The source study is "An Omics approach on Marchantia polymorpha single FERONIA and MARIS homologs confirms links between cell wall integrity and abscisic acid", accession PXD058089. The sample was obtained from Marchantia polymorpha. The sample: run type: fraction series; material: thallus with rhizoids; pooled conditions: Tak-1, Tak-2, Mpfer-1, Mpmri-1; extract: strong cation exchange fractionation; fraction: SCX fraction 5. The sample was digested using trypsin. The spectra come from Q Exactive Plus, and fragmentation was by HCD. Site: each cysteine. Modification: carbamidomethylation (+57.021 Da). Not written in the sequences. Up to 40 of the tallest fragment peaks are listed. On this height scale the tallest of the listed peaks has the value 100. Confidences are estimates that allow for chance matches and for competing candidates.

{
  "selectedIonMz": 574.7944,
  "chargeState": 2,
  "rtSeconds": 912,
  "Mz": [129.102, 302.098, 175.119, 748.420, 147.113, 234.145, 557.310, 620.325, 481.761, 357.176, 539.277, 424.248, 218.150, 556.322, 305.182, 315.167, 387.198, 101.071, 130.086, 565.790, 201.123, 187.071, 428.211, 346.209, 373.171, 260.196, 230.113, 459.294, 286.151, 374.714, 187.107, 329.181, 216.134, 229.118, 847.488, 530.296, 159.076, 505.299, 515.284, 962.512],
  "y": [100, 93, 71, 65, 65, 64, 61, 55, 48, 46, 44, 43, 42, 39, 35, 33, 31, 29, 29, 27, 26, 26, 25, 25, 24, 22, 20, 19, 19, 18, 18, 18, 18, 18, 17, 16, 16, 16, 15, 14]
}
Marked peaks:
ion	m/z
y1-H2O	129.102
y1-NH3	130.086
y1	147.113
a2	159.076
b2	187.071
internal TV	201.123
y2-H2O	216.134
y2	234.145
b3	302.098
y3	305.182
b7^2+	373.171
y7^2+	374.714
y8^2+	424.248
y9^2+	481.761
y5	505.299
y10^2+	539.277
precursor-H2O^2+	565.790
y6	620.325
y7	748.420
y8	847.488
y9	962.512
Peptide: ADDVKDTVASK 99%
Modified residues: none
Monoisotopic mass: 1147.5721 Da
Mass error: +1.9 ppm
Matched intensity: 60%
Neutral mass: 1147.574 Da
Residues whose order the peaks leave open: none